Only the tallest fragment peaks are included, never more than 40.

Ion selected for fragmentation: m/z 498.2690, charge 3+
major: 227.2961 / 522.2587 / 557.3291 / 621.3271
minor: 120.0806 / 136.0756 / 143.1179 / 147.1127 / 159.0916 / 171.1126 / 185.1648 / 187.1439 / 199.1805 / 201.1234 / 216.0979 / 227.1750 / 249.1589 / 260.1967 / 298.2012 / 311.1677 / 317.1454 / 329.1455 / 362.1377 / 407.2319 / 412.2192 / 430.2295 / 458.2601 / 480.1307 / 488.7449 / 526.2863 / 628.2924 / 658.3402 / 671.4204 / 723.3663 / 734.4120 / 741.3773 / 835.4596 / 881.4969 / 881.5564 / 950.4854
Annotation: 147.1127 y1 +K | 260.1967 y2 +I | 407.2319 y3 +M[+15.9949] | 522.2587 y4 +D | 621.3271 y5 +V | 311.1677 y5^2 | 734.4120 y6 +I | 835.4596 y7 +T | 950.4854 y8 +D | 201.1234 b2 +IS | 430.2295 b4 +QT | 658.3402 b6 +ID | 458.2601 y4-CH4SO | 557.3291 y5-CH4SO | 412.2192 b4-H2O | 526.2863 b5-NH3 | 741.3773 b7-H2O | 317.1454 internal SQT | 362.1377 internal VDM[+15.9949]
Possible sequences: {"ISQTIDTIVDM[+15.9949]IK": "99%"}
PTMs: oxidation on M11
Molecular formula: C64H113N15O23S
Calculated mass: 1491.7854 Da
Error: -0.2 ppm
Bonds covered: 10 of 12
Protein's organism: Homo sapiens
Specificity: one end was not made by the enzyme

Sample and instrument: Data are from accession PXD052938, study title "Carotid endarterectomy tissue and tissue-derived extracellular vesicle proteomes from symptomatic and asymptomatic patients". The sample was taken from Homo sapiens. The digestion used trypsin. How were the spectra acquired? On Orbitrap Exploris 480, using HCD.